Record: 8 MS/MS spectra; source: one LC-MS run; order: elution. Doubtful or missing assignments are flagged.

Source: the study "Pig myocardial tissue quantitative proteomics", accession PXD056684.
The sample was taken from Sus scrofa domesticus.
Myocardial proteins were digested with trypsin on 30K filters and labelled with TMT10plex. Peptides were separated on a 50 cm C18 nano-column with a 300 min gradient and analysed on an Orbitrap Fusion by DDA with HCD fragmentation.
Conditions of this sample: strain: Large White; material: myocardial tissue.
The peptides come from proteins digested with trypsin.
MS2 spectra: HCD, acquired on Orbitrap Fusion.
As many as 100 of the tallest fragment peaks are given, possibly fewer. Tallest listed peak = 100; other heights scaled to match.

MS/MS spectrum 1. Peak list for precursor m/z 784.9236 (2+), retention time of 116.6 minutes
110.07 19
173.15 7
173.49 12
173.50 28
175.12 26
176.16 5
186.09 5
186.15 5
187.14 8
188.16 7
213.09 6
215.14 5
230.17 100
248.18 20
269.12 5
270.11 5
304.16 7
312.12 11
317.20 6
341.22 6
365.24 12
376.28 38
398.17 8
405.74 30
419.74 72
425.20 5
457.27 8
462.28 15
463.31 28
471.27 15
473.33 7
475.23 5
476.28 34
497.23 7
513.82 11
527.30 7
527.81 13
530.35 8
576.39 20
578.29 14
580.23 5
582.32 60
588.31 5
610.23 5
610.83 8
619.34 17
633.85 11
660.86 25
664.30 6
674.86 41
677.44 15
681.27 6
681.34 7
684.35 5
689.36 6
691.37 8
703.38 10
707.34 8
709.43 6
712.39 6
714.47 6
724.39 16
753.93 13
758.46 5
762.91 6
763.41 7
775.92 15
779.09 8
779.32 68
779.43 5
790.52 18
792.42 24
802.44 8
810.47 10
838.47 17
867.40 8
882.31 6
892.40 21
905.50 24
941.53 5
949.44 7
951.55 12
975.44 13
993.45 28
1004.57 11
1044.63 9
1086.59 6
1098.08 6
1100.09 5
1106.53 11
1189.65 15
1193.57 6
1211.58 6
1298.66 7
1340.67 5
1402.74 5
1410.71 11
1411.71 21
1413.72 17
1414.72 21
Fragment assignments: 230.17 -> whole tag, 376.28 -> y1+, 463.31 -> y2+, 576.39 -> y3+, 664.30 -> b3+, 677.44 -> y4+, 775.92 -> precursor-H2O++, 779.32 -> b4+, 790.52 -> y5+, 892.40 -> b5+, 975.44 -> b6-H2O+, 993.45 -> b6+, 1106.53 -> b7+, 1193.57 -> b8+
Hits:
  [TMT6plex]-C[Carbamidomethyl]Q[Ammonia-loss]YDLTLSK[TMT6plex]	likely, 75%
Neutral mass: 1567.833 Da

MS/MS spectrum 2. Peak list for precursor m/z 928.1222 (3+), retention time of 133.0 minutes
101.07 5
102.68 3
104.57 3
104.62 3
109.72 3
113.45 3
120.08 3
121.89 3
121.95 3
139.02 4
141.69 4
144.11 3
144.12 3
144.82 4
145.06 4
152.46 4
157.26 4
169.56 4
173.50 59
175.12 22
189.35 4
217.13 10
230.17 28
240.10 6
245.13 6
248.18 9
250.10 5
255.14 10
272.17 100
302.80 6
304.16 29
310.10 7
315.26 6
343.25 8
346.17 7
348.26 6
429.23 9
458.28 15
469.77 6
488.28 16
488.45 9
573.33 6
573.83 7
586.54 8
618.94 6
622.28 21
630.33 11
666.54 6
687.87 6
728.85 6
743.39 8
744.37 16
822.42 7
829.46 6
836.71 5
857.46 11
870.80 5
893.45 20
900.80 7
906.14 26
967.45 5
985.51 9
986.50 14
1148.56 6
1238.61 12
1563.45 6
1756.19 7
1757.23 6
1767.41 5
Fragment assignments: 101.07 -> Q immonium, 120.08 -> F immonium, 175.12 -> y1+, 230.17 -> whole tag, 255.14 -> y2-NH3+, 272.17 -> y2+, 315.26 -> a1+, 343.25 -> b1+, 346.17 -> PFT internal, 458.28 -> b2+, 622.28 -> PPNTPD internal, 630.33 -> b4+, 744.37 -> b5+, 829.46 -> a6+, 857.46 -> b6+, 893.45 -> y8+, 986.50 -> b7+, 1238.61 -> y11+
Hits:
  [TMT6plex]-LDGN[Deamidated]NLESGSQQAPFTPPNTPDPR	very likely, 85%
Modified residues: a TMT 6/10/11-plex tag on the N-terminus and deamidation on N4 | Monoisotopic mass: 2781.3409 Da | Neutral mass: 2781.345 Da | Order taken from the database: G3-N4, S8-A13, P14-T16, P17-D22

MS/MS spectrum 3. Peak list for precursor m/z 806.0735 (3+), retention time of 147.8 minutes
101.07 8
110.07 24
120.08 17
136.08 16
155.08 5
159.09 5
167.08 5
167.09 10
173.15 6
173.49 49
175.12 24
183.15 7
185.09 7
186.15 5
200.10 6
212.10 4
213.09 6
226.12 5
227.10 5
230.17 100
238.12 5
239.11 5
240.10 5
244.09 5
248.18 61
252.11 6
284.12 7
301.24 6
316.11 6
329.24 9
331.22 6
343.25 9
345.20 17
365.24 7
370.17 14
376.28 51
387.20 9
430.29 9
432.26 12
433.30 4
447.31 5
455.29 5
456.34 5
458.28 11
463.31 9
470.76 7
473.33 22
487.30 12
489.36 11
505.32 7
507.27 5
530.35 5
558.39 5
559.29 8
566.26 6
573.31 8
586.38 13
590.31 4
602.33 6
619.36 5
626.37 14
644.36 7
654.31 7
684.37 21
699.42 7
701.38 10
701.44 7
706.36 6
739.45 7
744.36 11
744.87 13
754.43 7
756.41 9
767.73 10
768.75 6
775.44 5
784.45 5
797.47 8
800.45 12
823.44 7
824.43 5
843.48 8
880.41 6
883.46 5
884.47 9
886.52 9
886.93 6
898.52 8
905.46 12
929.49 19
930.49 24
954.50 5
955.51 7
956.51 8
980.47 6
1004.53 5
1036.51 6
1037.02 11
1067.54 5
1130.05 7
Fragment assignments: nothing assigned
Hits: unassigned
Neutral mass: 2415.199 Da

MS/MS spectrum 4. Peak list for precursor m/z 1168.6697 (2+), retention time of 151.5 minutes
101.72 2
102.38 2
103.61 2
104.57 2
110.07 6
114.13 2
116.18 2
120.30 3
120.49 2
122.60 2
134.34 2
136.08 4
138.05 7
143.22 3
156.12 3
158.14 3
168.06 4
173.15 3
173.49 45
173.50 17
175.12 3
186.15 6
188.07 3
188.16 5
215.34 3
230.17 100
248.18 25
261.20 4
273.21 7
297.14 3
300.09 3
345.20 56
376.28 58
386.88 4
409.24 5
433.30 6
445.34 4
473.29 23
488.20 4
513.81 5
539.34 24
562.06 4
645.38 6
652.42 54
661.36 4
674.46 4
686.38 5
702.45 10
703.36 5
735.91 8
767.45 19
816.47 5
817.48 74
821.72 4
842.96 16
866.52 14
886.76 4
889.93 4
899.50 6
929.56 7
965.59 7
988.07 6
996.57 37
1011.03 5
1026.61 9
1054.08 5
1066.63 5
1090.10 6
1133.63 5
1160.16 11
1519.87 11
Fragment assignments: 136.08 -> Y immonium, 230.17 -> whole tag, 345.20 -> b1+, 376.28 -> y1+, 473.29 -> K[TMT6plex]D internal, 539.34 -> y2+, 652.42 -> y3+, 674.46 -> a2+, 686.38 -> b8++, 702.45 -> b2+, 735.91 -> b9++, 767.45 -> y4+, 817.48 -> b3+, 842.96 -> b11++, 866.52 -> y5+, 899.50 -> b12++, 965.59 -> y6+, 996.57 -> y13++, 1066.63 -> y7+, 1160.16 -> precursor-NH3++, 1519.87 -> y11+
Hits:
  [TMT6plex]-N[Deamidated]K[TMT6plex]DPLNETVVDLYK[TMT6plex]	near certain, 99%
Modified residues: a TMT 6/10/11-plex tag on the N-terminus, deamidation on N1, a TMT 6/10/11-plex tag on K2 and a TMT 6/10/11-plex tag on K14 | Monoisotopic mass: 2335.3244 Da | Neutral mass: 2335.325 Da | Order taken from the database: P4-E7

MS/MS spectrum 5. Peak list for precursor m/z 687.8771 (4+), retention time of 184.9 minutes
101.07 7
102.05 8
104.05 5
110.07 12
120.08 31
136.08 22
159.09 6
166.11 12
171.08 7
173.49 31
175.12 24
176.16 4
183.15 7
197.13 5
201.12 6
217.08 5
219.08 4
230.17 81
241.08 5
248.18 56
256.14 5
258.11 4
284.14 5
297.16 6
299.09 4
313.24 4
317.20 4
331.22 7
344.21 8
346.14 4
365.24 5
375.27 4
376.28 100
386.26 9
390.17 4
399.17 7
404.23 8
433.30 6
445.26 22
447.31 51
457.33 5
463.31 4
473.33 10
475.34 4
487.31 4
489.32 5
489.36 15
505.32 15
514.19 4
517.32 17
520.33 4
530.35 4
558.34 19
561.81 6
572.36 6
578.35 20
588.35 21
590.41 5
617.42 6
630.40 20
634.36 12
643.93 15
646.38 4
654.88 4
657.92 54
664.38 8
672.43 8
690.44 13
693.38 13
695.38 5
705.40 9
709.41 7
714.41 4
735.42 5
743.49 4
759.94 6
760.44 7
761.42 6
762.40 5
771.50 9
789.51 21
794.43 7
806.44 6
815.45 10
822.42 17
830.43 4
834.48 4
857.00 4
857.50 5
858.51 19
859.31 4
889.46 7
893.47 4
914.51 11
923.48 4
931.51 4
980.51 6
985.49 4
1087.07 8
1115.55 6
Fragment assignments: 101.07 -> Q immonium, 102.05 -> E immonium, 120.08 -> F immonium, 166.11 -> y2++, 175.12 -> y1+, 230.17 -> whole tag, 297.16 -> y4++, 331.22 -> y2+, 344.21 -> b1+, 445.26 -> b2+, 530.35 -> a3+, 558.34 -> b3+, 695.38 -> y9-NH3++, 815.45 -> b5+, 931.51 -> y13++, 1087.07 -> y16-NH3++, 1115.55 -> b8+
Hits:
  [TMT6plex]-NTLQEANDILNNLK[TMT6plex]DFDRR via the M+1 peak	very likely, 90%
Modified residues: a TMT 6/10/11-plex tag on the N-terminus and a TMT 6/10/11-plex tag on K14 | Monoisotopic mass: 2746.4768 Da | Neutral mass: 2747.479 Da (M+1 peak) | Order taken from the database: Q4-E5, N7-D8, I9-D15, F16-D17

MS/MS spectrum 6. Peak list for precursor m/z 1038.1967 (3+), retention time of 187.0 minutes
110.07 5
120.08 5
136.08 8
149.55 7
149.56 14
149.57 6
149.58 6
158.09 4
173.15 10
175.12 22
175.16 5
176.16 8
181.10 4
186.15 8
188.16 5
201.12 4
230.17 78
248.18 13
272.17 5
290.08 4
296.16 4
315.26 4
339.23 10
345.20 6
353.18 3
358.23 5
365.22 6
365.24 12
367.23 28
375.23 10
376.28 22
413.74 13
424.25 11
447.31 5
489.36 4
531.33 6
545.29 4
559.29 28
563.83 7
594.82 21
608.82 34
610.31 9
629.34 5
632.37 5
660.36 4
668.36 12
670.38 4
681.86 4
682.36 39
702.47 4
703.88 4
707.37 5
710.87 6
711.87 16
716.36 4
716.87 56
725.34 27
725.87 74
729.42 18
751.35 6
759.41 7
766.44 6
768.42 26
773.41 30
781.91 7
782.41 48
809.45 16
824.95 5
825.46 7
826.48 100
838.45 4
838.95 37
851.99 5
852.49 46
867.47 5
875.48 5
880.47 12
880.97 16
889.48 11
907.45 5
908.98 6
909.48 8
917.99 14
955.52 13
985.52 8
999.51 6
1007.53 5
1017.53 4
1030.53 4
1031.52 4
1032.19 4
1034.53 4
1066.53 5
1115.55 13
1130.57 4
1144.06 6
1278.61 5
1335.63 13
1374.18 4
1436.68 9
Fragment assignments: 110.07 -> H immonium, 120.08 -> F immonium, 136.08 -> Y immonium, 158.09 -> y1-NH3+, 175.12 -> y1+, 230.17 -> whole tag, 296.16 -> PPT internal, 353.18 -> PPTG internal, 365.22 -> y7++, 375.23 -> y3+, 413.74 -> y8++, 531.33 -> y5+, 632.37 -> y6+, 729.42 -> y7+, 809.45 -> y8-NH3+, 826.48 -> y8+, 955.52 -> y9+, 1031.52 -> precursor-H2O+++, 1115.55 -> b8+, 1278.61 -> y11+, 1335.63 -> y12+, 1436.68 -> y13+
Hits:
  [TMT6plex]-ARHGGEDYVFSLLTGYC[Carbamidomethyl]EPPTGVSLR via the M+2 peak	very likely, 90%
Modified residues: a TMT 6/10/11-plex tag on the N-terminus and carbamidomethylation on C17 | Monoisotopic mass: 3109.5494 Da | Neutral mass: 3111.568 Da (M+2 peak) | Order taken from the database: A1-Y8, V9-L13, Y16-C17, G22-V23, S24-L25

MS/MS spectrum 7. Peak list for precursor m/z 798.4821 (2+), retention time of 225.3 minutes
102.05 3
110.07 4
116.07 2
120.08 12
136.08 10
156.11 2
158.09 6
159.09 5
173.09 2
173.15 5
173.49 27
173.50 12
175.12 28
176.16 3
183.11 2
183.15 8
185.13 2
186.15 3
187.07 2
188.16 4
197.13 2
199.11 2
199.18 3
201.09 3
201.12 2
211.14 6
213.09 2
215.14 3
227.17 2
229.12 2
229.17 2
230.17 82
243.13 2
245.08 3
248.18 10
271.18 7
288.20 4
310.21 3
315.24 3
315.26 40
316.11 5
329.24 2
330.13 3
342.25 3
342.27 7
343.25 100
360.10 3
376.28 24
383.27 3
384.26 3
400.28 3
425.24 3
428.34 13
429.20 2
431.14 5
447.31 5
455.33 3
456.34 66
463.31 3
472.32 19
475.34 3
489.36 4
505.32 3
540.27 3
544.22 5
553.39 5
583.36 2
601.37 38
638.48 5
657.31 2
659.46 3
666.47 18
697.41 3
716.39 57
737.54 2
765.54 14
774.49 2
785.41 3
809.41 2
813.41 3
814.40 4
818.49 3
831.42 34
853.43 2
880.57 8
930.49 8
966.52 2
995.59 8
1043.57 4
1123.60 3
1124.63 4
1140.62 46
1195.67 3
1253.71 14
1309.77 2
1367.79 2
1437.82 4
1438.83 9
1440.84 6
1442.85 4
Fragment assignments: 102.05 -> E immonium, 158.09 -> y1-NH3+, 173.09 -> EA-CO internal, 175.12 -> y1+, 183.15 -> LP-CO internal, 185.13 -> AL internal, 199.18 -> LI-CO internal, 201.09 -> EA internal, 211.14 -> LP internal, 227.17 -> LI internal, 230.17 -> whole tag, 245.08 -> DE internal, 271.18 -> y2-NH3+, 288.20 -> y2+, 310.21 -> PLV internal, 315.26 -> a1+, 316.11 -> DEA internal, 330.13 -> VN[Deamidated]D internal, 343.25 -> b1+, 360.10 -> N[Deamidated]DE internal, 383.27 -> y3-H2O+, 384.26 -> y3-NH3+, 425.24 -> PLVN[Deamidated] internal, 428.34 -> a2+, 429.20 -> DEAL internal, 431.14 -> N[Deamidated]DEA internal, 456.34 -> b2+, 472.32 -> y4+, 540.27 -> PLVN[Deamidated]D internal, 553.39 -> b3+, 583.36 -> y5-H2O+, 601.37 -> y5+, 638.48 -> a4+, 666.47 -> b4+, 716.39 -> y6+, 737.54 -> a5+, 765.54 -> b5+, 813.41 -> y7-H2O+, 814.40 -> y7-NH3+, 831.42 -> y7+, 880.57 -> b6+, 930.49 -> y8+, 995.59 -> b7+, 1043.57 -> y9+, 1123.60 -> y10-NH3+, 1140.62 -> y10+, 1195.67 -> b9+, 1253.71 -> y11+
Hits:
  [TMT6plex]-LLPLVN[Deamidated]DEALIR	near certain, 99%
Modified residues: a TMT 6/10/11-plex tag on the N-terminus and deamidation on N6 | Monoisotopic mass: 1594.9497 Da | Neutral mass: 1594.950 Da | Order taken from the database: none

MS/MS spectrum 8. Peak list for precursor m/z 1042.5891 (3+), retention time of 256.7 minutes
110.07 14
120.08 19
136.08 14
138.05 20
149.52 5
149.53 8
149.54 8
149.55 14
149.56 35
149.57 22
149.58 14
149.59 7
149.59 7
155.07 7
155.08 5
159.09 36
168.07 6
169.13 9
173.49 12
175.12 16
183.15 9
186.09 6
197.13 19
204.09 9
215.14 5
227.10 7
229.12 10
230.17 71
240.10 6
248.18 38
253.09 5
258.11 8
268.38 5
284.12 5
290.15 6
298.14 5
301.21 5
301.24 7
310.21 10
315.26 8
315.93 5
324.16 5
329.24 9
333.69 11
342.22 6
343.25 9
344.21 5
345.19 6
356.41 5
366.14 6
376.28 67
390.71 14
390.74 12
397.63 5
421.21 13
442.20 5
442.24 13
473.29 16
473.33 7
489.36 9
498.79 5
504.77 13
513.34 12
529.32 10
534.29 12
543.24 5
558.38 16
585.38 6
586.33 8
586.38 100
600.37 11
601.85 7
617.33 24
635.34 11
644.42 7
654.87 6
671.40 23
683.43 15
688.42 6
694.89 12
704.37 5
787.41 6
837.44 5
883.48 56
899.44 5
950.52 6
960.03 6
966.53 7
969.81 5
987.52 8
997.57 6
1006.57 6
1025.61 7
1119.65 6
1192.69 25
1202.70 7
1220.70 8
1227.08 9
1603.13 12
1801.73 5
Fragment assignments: 110.07 -> H immonium, 159.09 -> W immonium, 230.17 -> whole tag, 284.12 -> PDA internal, 301.24 -> a1+, 310.21 -> PVL internal, 324.16 -> PPE internal, 329.24 -> b1+, 376.28 -> y1+, 421.21 -> PPPE internal, 442.24 -> y6++, 473.29 -> b3+, 498.79 -> y7++, 513.34 -> y2+, 534.29 -> PPPEL internal, 558.38 -> a4+, 586.38 -> b4+, 600.37 -> y3+, 635.34 -> PPPELT internal, 671.40 -> y4+, 683.43 -> b5+, 883.48 -> y6+, 1006.57 -> b8+, 1119.65 -> b9+, 1192.69 -> y9+, 1202.70 -> b10-H2O+, 1220.70 -> b10+
Hits:
  [TMT6plex]-VSGLPPPELTWLLN[Deamidated]GQPVLPDASHK[TMT6plex] via the M+1 peak	likely, 75%
  [TMT6plex]-VSGLPPPELTWLLNGQPVLPDASHK[TMT6plex] via the M+2 peak	long shot, 10%
Neutral mass: 3124.745 Da (M+1 peak)